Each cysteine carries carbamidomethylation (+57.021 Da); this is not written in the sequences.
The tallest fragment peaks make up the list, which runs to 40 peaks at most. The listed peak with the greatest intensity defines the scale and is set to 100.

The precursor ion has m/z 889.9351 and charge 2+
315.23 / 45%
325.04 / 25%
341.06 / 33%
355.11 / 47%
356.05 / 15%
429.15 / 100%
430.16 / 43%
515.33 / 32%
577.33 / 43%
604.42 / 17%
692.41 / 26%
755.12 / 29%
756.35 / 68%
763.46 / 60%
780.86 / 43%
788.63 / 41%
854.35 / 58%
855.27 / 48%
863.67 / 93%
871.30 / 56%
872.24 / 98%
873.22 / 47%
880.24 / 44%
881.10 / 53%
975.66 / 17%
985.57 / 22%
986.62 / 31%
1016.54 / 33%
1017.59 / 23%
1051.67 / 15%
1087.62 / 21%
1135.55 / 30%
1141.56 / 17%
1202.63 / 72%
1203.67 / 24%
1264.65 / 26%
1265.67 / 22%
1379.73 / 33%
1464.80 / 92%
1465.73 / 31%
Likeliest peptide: KATVDECVLADFDPAK
Match probability: 99%
Other contenders: nothing close
Elemental formula: C77H123N19O27S
Monoisotopic mass: 1777.8557 Da
Intensity explained: 41%
Backbone bonds with an ion: 8 of 15
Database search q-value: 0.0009
Source protein: Mitochondrial protein import protein MAS5 (YDJ1, P25491)
Location: 364-379
Protein's organism: Saccharomyces cerevisiae
Precursor neutral mass: 1777.856 Da
Residues whose order the peaks leave open: K1-V4, V8-L9, F12-D13, P14-K16
Fragment matches: y3 (315.23), b5 (515.33), y5 (577.33), y6 (692.41), y7 (763.46), p-H2O++ (881.10), y9 (975.66), b9 (1016.54), b9 iso1 (1017.59), b10 (1087.62), y10 (1135.55), b11 (1202.63), b11 iso1 (1203.67), y11 (1264.65), y11 iso1 (1265.67), y12 (1379.73), b13 (1464.80), b13 iso1 (1465.73)

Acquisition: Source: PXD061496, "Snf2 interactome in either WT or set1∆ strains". Biological source: Saccharomyces cerevisiae. The study asks whether the histone H3K4 methyltransferase complex SET1C/COMPASS interacts with and methylates the SWI/SNF remodeler subunit Snf2 in vivo. GFP-tagged Snf2 was affinity-purified with GFP nanobodies from wild-type and set1 deletion yeast strains (three biological replicates each, plus untagged controls), and co-purifying proteins and modifications were identified by LC-MS/MS. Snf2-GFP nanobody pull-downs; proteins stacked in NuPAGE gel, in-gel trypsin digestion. Experimental condition: material: Snf2-GFP affinity purification; extract: GFP nanobody pull-down, in-gel trypsin digest. Protease used: trypsin. Data acquired on Orbitrap Fusion. Fragments were measured at unit resolution, so match them within 0.5 m/z.